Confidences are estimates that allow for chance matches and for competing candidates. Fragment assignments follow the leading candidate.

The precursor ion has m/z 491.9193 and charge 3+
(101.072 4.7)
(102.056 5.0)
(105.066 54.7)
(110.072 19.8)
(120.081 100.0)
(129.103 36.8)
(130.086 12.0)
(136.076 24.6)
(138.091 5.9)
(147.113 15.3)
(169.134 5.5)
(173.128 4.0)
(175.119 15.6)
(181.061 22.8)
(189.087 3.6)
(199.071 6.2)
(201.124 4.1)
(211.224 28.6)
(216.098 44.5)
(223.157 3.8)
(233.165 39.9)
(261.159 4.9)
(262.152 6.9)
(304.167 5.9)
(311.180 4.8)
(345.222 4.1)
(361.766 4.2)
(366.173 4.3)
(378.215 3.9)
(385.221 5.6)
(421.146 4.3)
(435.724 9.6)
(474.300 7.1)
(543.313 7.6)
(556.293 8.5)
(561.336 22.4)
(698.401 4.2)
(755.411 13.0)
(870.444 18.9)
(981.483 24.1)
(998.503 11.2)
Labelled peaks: {"immonium Q": 101.072, "immonium H": 110.072, "immonium F": 120.081, "internal LS-CO": 173.128, "y1": 175.119, "b2-NH3": 199.071, "internal LS": 201.124, "b2": 216.098, "internal FL-CO": 233.165, "internal FL": 261.159, "y2": 262.152, "y7++": 378.215, "y8++": 435.724, "y4": 474.300, "y10++": 556.293, "y5": 561.336, "y6": 698.401, "y7": 755.411, "y8": 870.444, "y9-NH3": 981.483, "y9": 998.503}
Call: SQFLQN[Deamidated]GHSVLSR
Match confidence: 99%
PTMs: deamidation on N6
Precursor error: -0.8 ppm
Cleavages seen: 10 of 12
Taxon: Bacillus subtilis
Precursor neutral mass: 1472.736 Da
Residues whose order the peaks leave open: S1-Q2, V10-L11

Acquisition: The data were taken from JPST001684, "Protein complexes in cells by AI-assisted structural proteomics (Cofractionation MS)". The analysed material came from Bacillus subtilis subsp. subtilis str. 168. The sample: strain: 168. Proteins were subjected to digestion with trypsin. Mass spectrometer used: Q Exactive.